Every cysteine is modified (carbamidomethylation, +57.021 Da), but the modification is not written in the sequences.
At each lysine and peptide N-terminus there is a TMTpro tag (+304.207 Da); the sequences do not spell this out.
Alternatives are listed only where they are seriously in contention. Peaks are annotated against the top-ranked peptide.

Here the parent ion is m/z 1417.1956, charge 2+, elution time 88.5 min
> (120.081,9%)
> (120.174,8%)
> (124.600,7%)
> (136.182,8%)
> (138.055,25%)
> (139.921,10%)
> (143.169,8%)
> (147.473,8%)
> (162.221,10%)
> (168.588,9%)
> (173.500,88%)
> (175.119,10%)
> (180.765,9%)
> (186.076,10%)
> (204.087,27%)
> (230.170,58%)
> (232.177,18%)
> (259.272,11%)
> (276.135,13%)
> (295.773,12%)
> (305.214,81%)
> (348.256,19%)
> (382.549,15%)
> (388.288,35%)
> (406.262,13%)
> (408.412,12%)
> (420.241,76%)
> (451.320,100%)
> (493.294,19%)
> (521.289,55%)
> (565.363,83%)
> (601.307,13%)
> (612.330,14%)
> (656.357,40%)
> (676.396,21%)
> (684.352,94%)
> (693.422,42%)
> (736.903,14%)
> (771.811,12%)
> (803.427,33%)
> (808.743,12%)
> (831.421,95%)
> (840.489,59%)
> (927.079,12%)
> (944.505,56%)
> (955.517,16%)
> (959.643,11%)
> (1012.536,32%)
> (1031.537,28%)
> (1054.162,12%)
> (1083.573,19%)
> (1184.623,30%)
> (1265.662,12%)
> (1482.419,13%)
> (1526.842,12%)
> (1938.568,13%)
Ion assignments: y1 (451.320), y2 (565.363), y3 (693.422), y4 (840.489), y5 (955.517), y6 (1012.536), y7 (1083.573), y8 (1184.623), b1 (420.241), b2 (521.289), b3 (684.352), b4 (831.421), b5 (944.505), b6 (1031.537), y3-NH3 (676.396), a2 (493.294), a3 (656.357), a4 (803.427), int FQ (276.135), Imm-F (120.081), tag ion (305.214)
Matches: {"DTYFLSSEECITAGDFQNK": "firm, 99%"}
Molecular formula: C112[13C]14H191N25[15N]4O42S | Calculated mass: 2832.3773 Da | Mass error: -0.2 ppm | Taxon: Rattus norvegicus

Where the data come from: The origin of the sample is Rattus norvegicus. Experimental condition: material: whole brain. Enzymatic digestion was performed using trypsin. Setup: Orbitrap Fusion, HCD.